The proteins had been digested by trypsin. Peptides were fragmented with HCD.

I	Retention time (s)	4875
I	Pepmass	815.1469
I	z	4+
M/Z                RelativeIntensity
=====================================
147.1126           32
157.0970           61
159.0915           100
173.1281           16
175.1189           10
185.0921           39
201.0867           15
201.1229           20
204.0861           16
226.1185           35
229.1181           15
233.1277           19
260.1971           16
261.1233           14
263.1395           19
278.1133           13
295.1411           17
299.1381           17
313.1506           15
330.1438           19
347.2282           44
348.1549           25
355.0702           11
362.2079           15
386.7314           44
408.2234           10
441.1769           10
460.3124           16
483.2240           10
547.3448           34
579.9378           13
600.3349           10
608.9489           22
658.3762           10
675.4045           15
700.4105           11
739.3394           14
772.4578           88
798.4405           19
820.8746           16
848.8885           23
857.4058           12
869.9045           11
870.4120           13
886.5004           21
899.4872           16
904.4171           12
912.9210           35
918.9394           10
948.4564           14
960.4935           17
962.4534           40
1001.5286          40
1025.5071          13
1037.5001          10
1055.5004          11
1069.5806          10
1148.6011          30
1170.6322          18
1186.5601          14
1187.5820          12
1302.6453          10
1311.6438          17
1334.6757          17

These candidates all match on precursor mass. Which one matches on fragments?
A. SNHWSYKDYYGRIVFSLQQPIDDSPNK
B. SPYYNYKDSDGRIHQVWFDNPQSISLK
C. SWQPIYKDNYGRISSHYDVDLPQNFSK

SPYYNYKDSDGRIHQVWFDNPQSISLK, option B. Matched b and y ions per candidate: 1 for A, 20 for B and 1 for C.

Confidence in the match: firm
What each peak is: {"W immonium": 159.0915, "y7+": 772.4578, "a2+": 157.0970, "y7++": 386.7314, "y3+": 347.2282, "y9+": 1001.5286, "b16++": 962.4534, "b2+": 185.0921, "b15++": 912.9210, "int PQ": 226.1185, "y5+": 547.3448, "y1+": 147.1126, "y10+": 1148.6011, "b3+": 348.1549, "b14++": 848.8885, "b15+++": 608.9489, "y8+": 886.5004, "int SI": 201.1229, "b3-H2O+": 330.1438, "int PY-CO": 233.1277, "int PQS-H2O": 295.1411, "y11+": 1334.6757, "y4+": 460.3124, "y2+": 260.1971, "int SI-CO": 173.1281, "int PQS": 313.1506, "y6+": 675.4045, "int PY": 261.1233, "int YN": 278.1133, "b22+++": 904.4171, "b17++": 1055.5004, "y6-NH3+": 658.3762, "int YYN": 441.1769}